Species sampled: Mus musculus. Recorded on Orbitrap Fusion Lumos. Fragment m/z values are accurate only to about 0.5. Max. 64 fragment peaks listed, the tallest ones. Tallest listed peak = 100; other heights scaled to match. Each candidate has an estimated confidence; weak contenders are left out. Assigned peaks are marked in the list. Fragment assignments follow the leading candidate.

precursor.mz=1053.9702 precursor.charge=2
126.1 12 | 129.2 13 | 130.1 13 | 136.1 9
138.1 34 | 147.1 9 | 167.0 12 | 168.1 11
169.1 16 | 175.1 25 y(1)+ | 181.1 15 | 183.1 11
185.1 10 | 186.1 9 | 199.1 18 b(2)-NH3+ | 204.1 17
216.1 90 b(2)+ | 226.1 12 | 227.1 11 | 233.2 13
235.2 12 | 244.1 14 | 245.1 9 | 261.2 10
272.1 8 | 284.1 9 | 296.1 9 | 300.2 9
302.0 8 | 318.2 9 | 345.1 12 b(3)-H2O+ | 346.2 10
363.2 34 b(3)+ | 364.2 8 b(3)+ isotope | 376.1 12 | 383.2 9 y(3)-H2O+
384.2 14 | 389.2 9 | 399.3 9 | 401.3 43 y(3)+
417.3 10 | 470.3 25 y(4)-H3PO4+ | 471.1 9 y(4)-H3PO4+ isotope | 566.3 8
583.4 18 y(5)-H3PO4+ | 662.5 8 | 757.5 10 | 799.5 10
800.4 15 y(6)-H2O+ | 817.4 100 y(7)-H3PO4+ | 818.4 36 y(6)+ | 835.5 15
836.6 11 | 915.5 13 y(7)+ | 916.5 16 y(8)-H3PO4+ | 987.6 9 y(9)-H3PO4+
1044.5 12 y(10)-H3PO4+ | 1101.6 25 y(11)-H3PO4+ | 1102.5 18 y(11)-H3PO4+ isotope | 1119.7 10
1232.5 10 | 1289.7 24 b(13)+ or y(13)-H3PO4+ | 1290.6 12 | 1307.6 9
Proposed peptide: SQFLDEGMGGAVPHLS(+79.97)PER
Confidence in the match: 0.99
Modifications: phosphorylation on S16 | Elemental formula: C87H136N25O32PS | Calculated mass: 2105.9242 Da | Error: +0.8 ppm | Explained intensity: 53% | Protein match: Metalloreductase STEAP2 (Steap2, Q8BWB6) | Species: Mus musculus | Measured neutral mass: 2105.926 Da